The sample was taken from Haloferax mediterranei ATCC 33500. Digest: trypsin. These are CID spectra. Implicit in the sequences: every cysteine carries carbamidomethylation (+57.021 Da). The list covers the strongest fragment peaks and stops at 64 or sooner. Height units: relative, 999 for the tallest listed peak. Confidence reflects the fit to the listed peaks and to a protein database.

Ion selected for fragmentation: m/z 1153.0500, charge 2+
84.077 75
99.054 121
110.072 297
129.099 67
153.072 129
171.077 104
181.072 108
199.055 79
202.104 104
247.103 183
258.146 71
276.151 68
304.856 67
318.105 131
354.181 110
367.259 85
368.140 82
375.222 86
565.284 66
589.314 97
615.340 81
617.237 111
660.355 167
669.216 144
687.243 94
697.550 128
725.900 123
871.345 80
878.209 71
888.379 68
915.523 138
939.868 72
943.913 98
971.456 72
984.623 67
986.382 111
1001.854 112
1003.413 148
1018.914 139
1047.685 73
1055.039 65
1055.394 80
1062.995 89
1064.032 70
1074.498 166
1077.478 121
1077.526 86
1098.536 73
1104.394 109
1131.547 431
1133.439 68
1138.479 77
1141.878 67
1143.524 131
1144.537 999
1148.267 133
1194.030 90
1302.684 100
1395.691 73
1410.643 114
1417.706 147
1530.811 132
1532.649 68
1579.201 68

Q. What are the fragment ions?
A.
* 276.151 = y2 +EK
* 375.222 = y3 +V
* 589.314 = y5 +DV
* 660.355 = y6 +A
* 915.523 = y9 +AAI
* 1302.684 = y13
* 1417.706 = y14 +D
* 1530.811 = y15 +L
* 181.072 = b1 +[+43.0058]-H
* 617.237 = b5
* 888.379 = b8 +SAL
* 1003.413 = b9 +D
* 1532.649 = b15
* 258.146 = y2-H2O
* 1144.537 = precursor-NH3++
* 110.072 = Imm-H

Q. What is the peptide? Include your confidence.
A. [+43.0058]-HGESYSALDSATQAAIADVVEK - highly likely, 85%

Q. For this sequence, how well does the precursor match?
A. Expected m/z 1153.0508; deviation -0.7 ppm.

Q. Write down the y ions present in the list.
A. y2, y3, y5, y6, y9, y13, y14 and y15.

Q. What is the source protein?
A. Cytochrome B (norB, I3R6L7), residues 105 to 126.

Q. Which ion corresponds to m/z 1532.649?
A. m/z 1532.649 is assigned as b15, that is, the first 15 residues (HGESYSALDSATQAA), charge 1+.